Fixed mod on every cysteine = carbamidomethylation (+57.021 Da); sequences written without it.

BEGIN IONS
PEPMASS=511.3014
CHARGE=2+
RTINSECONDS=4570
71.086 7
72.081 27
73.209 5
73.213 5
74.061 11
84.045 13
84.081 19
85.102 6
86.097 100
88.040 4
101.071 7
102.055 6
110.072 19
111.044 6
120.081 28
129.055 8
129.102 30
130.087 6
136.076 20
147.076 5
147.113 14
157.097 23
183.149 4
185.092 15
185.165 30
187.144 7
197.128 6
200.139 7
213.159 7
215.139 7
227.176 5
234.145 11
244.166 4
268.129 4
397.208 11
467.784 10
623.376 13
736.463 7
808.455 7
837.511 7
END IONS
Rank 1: SPTLLLYSK
Probability: 99%
Modified residues: none
Matched intensity: 61%
Observed mass: 1020.588 Da
Ion assignments:
74.061  imm(T)
84.081  imm(K-NH3)
86.097  imm(L/I)
129.102  y1-H2O
130.087  y1-NH3
136.076  imm(Y)
147.113  y1
157.097  a2
185.092  b2
187.144  internal TL-CO
197.128  internal TL-H2O
215.139  internal TL
227.176  internal LL
234.145  y2
268.129  b3-H2O
397.208  y3
467.784  y8++
623.376  y5
736.463  y6
837.511  y7

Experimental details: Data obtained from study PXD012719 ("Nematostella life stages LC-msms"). Origin (species): Nematostella vectensis. Proteins were subjected to digestion with trypsin. MS2 spectra: HCD, acquired on Q Exactive.